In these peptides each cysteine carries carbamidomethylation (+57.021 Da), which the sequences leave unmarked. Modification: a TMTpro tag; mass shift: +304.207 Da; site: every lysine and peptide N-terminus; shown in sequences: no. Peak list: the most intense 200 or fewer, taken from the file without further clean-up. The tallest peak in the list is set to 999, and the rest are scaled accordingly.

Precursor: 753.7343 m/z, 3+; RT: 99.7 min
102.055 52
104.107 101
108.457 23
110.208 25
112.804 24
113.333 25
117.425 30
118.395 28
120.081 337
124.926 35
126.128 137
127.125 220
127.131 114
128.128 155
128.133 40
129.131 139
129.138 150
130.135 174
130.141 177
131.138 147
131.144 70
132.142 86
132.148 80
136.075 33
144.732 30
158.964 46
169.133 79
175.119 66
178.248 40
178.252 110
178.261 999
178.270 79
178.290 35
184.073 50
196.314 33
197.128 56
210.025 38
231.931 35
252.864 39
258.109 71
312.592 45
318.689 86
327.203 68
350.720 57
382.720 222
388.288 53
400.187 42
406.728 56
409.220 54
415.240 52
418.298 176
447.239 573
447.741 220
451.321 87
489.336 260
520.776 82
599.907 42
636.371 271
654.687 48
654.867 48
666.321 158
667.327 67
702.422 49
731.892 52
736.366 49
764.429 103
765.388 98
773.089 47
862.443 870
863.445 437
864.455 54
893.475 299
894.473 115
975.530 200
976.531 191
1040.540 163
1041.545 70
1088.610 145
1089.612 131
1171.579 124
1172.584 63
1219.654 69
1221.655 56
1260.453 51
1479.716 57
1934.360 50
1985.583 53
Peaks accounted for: 102.055 (Imm-E), 120.081 (Imm-F), 126.128 (reporter ion), 127.125 (reporter ion), 127.131 (reporter ion), 128.128 (reporter ion), 128.133 (reporter ion), 129.131 (reporter ion), 129.138 (reporter ion), 130.135 (reporter ion), 130.141 (reporter ion), 131.138 (reporter ion), 131.144 (reporter ion), 132.142 (reporter ion), 132.148 (reporter ion), 169.133 (PV-CO internal), 175.119 (y1+), 197.128 (PV internal), 258.109 (QE internal), 409.220 (y3+), 418.298 (b1+), 489.336 (b2+), 636.371 (b3+), 666.321 (y6+), 667.327 (y6+ iso1), 764.429 (b4+), 765.388 (y7+), 862.443 (y8+), 863.445 (y8+ iso1), 864.455 (y8+ iso2), 893.475 (b5+), 894.473 (b5+ iso1), 975.530 (y9+), 976.531 (y9+ iso1), 1040.540 (b6+), 1041.545 (b6+ iso1), 1088.610 (y10+), 1089.612 (y10+ iso1), 1171.579 (b7+), 1172.584 (b7+ iso1), 1219.654 (y11+)
Leading candidate: LAM(ox)QEFMILPVGAESFR, 99%
Modifications: oxidation on M3
Theoretical neutral mass: 2258.1764 Da
Precursor mass error: +2.1 ppm
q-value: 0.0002
From protein: Gamma-enolase (Eno2, P17183)
Species: Mus musculus
Neutral mass: 2258.181 Da
Residues whose order the peaks leave open: G12-E14, S15-F16

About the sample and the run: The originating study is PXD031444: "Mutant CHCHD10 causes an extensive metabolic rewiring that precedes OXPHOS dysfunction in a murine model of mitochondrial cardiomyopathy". Sample organism: Mus musculus. Experimental condition: material: heart. Proteins were subjected to digestion with trypsin. Mass spectrometer Orbitrap Fusion Lumos, fragmentation HCD.